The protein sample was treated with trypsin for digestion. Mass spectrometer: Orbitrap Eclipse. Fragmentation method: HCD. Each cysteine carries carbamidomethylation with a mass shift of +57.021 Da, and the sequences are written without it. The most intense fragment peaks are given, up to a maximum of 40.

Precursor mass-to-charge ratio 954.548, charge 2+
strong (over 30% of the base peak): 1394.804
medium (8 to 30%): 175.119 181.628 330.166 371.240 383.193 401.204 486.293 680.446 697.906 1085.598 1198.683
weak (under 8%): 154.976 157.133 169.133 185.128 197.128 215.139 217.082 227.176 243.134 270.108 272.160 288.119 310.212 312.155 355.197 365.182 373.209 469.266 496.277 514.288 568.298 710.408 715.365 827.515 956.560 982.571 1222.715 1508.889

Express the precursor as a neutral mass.
The value is 1907.081 Da, the product of (m/z − 1.00728) and 2.

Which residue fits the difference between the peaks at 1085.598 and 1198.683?
For a gap of 113.085, the match is leucine or isoleucine (L/I), with residue mass 113.084.

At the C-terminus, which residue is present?
R = arginine.

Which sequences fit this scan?
LASEIPVLEEFPLVPVR [confident, 99%]

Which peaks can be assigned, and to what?
175.12 is y1; 371.24 is y3; 680.45 is y6; 827.52 is y7; 956.56 is y8; 1085.60 is y9; 1198.68 is y10; 1394.80 is y12; 697.91 is y12 2+; 185.13 is b2; 272.16 is b3; 401.20 is b4; 514.29 is b5; 710.41 is b7; 383.19 is b4-H2O; 496.28 is b5-H2O; 157.13 is a2; 373.21 is a4; 486.29 is a5; 169.13 is int PV-CO; 197.13 is int PV; 215.14 is int EI-CO; 217.08 is int SE; 243.13 is int EI; 270.11 is int ASE-H2O; 288.12 is int ASE; 310.21 is int IPV; 312.16 is int SEI-H2O; 330.17 is int SEI; 568.30 is int PVLEE; 715.37 is int PVLEEF

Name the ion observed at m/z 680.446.
Identity of m/z 680.446: y6 - the last 6 residues (PLVPVR), charge 1+.